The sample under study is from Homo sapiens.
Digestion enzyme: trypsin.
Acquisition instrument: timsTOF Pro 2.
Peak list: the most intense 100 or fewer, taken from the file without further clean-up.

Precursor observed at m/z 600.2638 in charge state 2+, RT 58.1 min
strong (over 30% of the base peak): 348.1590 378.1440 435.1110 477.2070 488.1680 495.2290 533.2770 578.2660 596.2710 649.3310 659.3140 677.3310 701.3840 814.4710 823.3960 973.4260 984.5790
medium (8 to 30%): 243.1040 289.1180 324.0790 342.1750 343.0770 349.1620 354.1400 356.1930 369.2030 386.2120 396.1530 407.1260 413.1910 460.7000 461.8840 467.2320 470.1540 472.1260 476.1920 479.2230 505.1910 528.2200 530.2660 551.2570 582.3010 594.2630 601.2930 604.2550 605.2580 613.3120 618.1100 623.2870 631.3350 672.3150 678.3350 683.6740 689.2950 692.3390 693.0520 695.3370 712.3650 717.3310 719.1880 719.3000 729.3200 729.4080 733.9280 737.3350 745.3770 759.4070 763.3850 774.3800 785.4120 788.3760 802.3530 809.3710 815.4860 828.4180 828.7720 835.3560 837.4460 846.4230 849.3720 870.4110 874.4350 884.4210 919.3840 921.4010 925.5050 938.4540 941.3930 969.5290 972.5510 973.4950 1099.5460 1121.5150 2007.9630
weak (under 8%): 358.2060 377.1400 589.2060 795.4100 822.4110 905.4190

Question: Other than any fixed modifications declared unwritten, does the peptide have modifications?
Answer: Yes, oxidation on M3.

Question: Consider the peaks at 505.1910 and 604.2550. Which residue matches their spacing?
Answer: gap=99.0640; residue=valine (V); residue mass=99.0684

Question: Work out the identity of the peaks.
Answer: 342.1750 VQN internal; 348.1590 b3; 467.2320 a4; 477.2070 b4-H2O; 488.1680 y4-NH3; 495.2290 b4; 505.1910 y4; 578.2660 b5-H2O; 596.2710 b5; 604.2550 y5; 677.3310 b6-H2O; 678.3350 b6-H2O 13C; 695.3370 b6; 823.3960 b7; 835.3560 y7-NH3

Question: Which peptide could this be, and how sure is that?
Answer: SIM(+15.99)FTVQNED
Confidence: 0.99